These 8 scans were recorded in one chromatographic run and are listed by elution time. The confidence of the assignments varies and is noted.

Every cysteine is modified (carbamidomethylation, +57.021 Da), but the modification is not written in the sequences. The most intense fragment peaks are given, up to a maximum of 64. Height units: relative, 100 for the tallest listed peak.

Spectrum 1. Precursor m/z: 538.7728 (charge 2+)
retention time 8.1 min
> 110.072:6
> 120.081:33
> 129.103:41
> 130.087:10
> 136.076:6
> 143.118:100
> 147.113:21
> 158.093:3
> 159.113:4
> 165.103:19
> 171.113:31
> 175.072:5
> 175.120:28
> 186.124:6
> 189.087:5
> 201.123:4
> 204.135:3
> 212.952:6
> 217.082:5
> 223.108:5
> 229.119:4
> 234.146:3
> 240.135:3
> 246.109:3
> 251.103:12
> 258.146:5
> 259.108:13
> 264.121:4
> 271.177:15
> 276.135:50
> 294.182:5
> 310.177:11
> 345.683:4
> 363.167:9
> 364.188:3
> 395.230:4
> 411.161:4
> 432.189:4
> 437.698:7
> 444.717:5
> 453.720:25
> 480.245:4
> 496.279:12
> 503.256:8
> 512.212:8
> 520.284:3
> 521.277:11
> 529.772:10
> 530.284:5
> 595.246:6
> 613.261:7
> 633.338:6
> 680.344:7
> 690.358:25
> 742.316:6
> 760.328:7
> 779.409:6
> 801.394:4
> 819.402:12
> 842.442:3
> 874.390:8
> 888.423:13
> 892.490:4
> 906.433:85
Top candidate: AVSEGHTTFK
Match confidence: 99%
Explained intensity: 61% | Backbone bonds with an ion: 9 of 9 | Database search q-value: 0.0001 | Observed mass: 1075.531 Da
Marked peaks: 110.07 imm. H, 120.08 imm. F, 129.10 y1-H2O, 130.09 y1-NH3, 143.12 a2, 147.11 y1, 171.11 b2, 189.09 int. SE-CO, 217.08 int. SE, 240.14 b3-H2O, 258.15 b3, 294.18 y2, 345.68 y6++, 395.23 y3, 411.16 int. SEGH, 444.72 y8-H2O++, 453.72 y8++, 496.28 y4, 503.26 y9++, 529.77 prec-H2O++, 633.34 y5, 690.36 y6, 801.39 y7-H2O, 819.40 y7, 888.42 y8-H2O, 906.43 y8

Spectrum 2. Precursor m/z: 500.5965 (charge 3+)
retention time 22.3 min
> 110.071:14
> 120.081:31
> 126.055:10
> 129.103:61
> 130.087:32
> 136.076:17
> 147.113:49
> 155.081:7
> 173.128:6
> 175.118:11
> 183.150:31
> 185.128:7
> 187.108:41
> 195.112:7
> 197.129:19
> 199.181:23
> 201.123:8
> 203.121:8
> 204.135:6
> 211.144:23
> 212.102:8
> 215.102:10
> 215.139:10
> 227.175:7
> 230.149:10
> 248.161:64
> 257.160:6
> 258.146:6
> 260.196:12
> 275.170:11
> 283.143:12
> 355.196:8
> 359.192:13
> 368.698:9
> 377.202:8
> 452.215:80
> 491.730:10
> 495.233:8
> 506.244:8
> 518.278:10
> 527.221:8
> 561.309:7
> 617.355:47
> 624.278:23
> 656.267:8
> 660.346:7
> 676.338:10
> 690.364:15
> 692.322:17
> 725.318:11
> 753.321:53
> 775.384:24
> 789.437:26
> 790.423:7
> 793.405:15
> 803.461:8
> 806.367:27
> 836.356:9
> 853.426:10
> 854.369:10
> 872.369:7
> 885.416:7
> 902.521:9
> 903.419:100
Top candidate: KYSTVQGPYSIEK
Match confidence: 90%
Explained intensity: 19% | Backbone bonds with an ion: 3 of 12 | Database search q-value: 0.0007 | Observed mass: 1498.768 Da
Marked peaks: 129.10 y1-H2O, 130.09 y1-NH3, 136.08 imm. Y, 147.11 y1, 258.15 y2-H2O, 368.70 y6++, 561.31 b5-H2O, 775.38 y7-H2O, 793.41 y7

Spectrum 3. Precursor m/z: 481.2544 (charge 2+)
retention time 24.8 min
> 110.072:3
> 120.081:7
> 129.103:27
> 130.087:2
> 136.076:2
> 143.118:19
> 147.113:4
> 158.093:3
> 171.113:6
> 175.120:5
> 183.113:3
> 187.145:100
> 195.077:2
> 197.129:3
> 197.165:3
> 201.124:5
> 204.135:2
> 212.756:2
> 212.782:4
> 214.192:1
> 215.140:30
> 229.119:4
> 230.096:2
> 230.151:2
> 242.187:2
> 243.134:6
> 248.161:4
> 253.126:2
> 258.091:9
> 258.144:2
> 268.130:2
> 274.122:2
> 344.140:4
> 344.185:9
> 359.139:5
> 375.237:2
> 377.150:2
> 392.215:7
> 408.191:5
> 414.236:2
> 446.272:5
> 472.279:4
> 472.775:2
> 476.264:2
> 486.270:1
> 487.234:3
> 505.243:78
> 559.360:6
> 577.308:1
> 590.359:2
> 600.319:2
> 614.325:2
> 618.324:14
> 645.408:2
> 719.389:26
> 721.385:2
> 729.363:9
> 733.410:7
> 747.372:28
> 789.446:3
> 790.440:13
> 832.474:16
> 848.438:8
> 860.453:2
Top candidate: TLEIPCTK
Match confidence: 99%
Explained intensity: 63% | Backbone bonds with an ion: 7 of 7 | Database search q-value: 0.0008 | Observed mass: 960.494 Da
Marked peaks: 129.10 y1-H2O, 130.09 y1-NH3, 147.11 y1, 187.15 a2, 197.13 b2-H2O, 215.14 b2, 230.10 int. PC-CO, 230.15 y2-H2O, 243.13 int. LE, 248.16 y2, 253.13 y4++, 258.09 int. PC, 344.19 b3, 359.14 int. PCT, 408.19 y3, 487.23 y4-H2O, 505.24 y4, 600.32 y5-H2O, 618.32 y5, 729.36 y6-H2O, 747.37 y6, 860.45 y7

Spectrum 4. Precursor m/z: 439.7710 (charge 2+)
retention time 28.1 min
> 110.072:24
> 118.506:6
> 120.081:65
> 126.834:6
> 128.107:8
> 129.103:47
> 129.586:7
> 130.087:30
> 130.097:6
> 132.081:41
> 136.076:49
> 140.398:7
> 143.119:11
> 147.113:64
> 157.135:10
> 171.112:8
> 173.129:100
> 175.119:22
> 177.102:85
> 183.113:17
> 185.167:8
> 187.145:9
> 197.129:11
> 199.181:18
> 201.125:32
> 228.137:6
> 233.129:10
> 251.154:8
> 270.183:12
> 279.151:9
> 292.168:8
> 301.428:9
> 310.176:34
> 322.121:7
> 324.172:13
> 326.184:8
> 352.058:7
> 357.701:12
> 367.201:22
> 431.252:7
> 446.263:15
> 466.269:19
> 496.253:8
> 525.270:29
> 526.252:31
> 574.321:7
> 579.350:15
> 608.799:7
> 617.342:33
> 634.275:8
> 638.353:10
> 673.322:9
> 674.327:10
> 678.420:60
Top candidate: TVVLVGYK
Match confidence: 99%
Explained intensity: 46% | Backbone bonds with an ion: 6 of 7 | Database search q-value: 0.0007 | Observed mass: 877.527 Da
Marked peaks: 129.10 y1-H2O, 130.09 y1-NH3, 136.08 imm. Y, 147.11 y1, 173.13 a2, 183.11 b2-H2O, 201.13 b2, 270.18 int. LVG, 292.17 y2-H2O, 310.18 y2, 367.20 y3, 431.25 prec-NH3++, 466.27 y4, 579.35 y5, 678.42 y6

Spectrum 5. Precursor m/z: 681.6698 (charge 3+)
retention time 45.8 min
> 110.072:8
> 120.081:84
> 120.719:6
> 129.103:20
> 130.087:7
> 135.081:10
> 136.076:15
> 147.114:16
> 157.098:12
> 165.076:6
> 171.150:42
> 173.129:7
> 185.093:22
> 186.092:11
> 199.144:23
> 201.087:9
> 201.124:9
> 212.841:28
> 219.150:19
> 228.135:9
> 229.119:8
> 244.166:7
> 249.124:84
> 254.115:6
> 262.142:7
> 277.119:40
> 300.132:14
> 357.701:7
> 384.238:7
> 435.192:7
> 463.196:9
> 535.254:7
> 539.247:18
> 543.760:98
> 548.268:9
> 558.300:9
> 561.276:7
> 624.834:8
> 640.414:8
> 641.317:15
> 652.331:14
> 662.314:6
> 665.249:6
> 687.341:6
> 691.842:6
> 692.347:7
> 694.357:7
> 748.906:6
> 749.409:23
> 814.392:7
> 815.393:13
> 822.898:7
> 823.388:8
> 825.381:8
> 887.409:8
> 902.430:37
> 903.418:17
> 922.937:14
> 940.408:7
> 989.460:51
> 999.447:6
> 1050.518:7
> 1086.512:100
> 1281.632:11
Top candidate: VVAEFDTPGHTQSWGNGIK
Match confidence: 90%
Explained intensity: 25% | Backbone bonds with an ion: 6 of 18 | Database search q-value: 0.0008 | Observed mass: 2041.988 Da
Marked peaks: 110.07 imm. H, 120.08 imm. F, 129.10 y1-H2O, 130.09 y1-NH3, 147.11 y1, 171.15 a2, 199.14 b2, 641.32 y12++, 691.84 y13++, 692.35 y13++ iso1, 814.39 y15-NH3++, 822.90 y15++, 887.41 y16++, 922.94 y17++, 1281.63 y12
Probably mixed in: FEPSSYINYDK (2+), giving 262.14 y2, 277.12 b2, 539.25 y4, 652.33 y5, 815.39 y6, 902.43 y7, 989.46 y8, 1086.51 y9

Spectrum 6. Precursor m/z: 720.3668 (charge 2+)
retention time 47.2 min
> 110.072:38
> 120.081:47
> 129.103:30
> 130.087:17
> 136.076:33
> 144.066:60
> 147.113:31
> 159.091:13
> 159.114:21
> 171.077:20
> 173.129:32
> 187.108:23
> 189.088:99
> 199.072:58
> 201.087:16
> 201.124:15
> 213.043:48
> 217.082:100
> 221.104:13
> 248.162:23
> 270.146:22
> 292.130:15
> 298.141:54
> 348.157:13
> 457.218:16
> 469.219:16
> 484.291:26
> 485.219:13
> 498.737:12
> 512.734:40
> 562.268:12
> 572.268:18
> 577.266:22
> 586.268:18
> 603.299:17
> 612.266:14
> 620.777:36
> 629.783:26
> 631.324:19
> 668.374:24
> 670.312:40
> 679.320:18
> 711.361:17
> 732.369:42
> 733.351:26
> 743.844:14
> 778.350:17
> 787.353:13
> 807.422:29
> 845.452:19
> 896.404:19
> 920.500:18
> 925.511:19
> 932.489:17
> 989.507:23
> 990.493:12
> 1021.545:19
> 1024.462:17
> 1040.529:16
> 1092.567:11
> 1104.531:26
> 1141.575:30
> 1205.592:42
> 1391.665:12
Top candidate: EAFATIFDQNRK
Match confidence: 90%
Explained intensity: 15% | Backbone bonds with an ion: 6 of 11 | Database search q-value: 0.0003 | Observed mass: 1438.719 Da
Marked peaks: 120.08 imm. F, 129.10 y1-H2O, 130.09 y1-NH3, 147.11 y1, 201.09 b2, 348.16 b3, 711.36 prec-H2O++, 807.42 y6, 920.50 y7, 1021.55 y8, 1092.57 y9
Probably mixed in: DTVSSGNHIHYQFSVTDGSLTM(+15.99)HVTK (4+), giving 217.08 b2, 248.16 y2, 484.29 y4, 631.32 y5, 732.37 y6, 845.45 y7, 932.49 y8, 989.51 y9, 1104.53 y10, 1205.59 y11

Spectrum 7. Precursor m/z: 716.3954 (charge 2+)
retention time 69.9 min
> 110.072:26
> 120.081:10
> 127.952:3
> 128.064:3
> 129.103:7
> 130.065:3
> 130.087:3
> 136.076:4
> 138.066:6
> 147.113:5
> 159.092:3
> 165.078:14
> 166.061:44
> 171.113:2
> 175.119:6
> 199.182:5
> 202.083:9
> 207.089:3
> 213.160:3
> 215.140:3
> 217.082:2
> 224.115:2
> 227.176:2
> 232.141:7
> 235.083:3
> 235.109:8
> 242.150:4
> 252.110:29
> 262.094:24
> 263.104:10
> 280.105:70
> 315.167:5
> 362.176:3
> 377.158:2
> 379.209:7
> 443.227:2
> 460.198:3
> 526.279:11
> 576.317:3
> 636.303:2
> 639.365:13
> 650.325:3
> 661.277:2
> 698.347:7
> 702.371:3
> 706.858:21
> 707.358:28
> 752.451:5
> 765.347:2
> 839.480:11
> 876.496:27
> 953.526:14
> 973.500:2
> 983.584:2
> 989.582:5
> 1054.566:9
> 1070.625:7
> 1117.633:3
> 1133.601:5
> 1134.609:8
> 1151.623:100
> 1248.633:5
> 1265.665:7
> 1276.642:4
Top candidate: DFVSSSLVTVLHK
Match confidence: 60%
Alternatives: SNLQRIREIM(+15.99)R - 5%; another sequence or form - 35%
Another sequence also explains some of the peaks.
Observed mass: 1430.776 Da
Marked peaks for the first candidate: 110.07 imm. H, 120.08 imm. F, 129.10 y1-H2O, 130.09 y1-NH3, 147.11 y1, 235.11 a2, 263.10 b2, 362.18 b3, 983.58 y9, 1070.63 y10

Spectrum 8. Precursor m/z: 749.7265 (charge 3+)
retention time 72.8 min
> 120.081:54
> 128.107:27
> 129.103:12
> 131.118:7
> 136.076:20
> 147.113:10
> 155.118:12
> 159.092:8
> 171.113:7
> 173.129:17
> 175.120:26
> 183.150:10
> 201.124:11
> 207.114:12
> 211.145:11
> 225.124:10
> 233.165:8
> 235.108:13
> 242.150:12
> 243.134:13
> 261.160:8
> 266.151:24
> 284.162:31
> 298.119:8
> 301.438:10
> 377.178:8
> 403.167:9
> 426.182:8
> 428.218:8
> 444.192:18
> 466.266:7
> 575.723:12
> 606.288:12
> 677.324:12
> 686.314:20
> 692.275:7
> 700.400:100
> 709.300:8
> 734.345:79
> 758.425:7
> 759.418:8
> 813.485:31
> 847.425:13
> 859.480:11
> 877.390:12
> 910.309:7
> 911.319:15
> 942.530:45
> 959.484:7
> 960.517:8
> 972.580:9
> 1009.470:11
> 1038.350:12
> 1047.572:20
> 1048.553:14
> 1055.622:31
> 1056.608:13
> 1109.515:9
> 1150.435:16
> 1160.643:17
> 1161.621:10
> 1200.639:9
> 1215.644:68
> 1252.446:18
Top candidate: YCGNTLPAPILSTTNGLWIR
Match confidence: 90%
Explained intensity: 12% | Backbone bonds with an ion: 7 of 19 | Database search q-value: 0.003 | Observed mass: 2246.158 Da
Marked peaks: 136.08 imm. Y, 159.09 imm. W, 175.12 y1, 692.28 b6-NH3, 709.30 b6, 758.43 y6, 859.48 y7, 877.39 b8, 1047.57 y9, 1160.64 y10

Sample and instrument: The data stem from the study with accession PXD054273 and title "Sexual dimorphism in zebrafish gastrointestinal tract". This one is from Danio rerio. For digestion, trypsin was used. For these measurements the instrument was Q Exactive HF and fragmentation was done by HCD.